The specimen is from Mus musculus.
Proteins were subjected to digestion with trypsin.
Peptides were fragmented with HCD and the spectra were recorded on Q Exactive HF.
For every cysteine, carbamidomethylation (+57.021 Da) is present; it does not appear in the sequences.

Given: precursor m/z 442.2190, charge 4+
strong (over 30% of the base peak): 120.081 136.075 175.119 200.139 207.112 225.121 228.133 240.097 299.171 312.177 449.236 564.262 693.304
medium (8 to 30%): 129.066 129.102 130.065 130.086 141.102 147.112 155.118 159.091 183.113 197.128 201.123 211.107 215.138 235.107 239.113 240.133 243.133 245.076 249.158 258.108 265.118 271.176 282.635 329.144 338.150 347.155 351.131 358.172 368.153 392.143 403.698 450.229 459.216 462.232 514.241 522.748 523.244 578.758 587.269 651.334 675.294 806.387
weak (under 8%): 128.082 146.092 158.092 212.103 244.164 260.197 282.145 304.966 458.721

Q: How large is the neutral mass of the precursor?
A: Mass (neutral) 1764.847 Da, computed as (m/z − 1.00728) × 4.

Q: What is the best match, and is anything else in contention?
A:
1. NLAYLEQQLEDHHR: 0.99

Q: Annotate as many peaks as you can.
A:
mz,ion
136.075,Imm-Y
175.119,y1+
207.112,int AY-CO
228.133,b2+
299.171,b3+
449.236,y3+
312.177,y2+
200.139,a2+
693.304,y5+
564.262,y4+
240.097,int EQ-H2O
225.121,y3++
459.216,y7-NH3++
806.387,y6+
235.107,int AY
215.138,int LE-CO
338.150,y5-H2O++
523.244,y8-NH3++
462.232,b4+
403.698,y6++
243.133,int LE
211.107,b2-NH3+
271.176,a3+
282.635,y4++
258.108,int EQ
675.294,y5-H2O+
245.076,int ED
587.269,y9-H2O++
347.155,y5++
522.748,y8-H2O++
282.145,b3-NH3+
458.721,y7-H2O++
158.092,y1-NH3+

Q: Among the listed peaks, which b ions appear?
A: b2, b3 and b4.

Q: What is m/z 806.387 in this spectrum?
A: Peak at m/z 806.387, assigned y6+: the last 6 residues (LEDHHR), charge 1+.

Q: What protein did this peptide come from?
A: Clusterin-associated protein 1 (Cluap1, Q8R3P7), residues 265 to 278.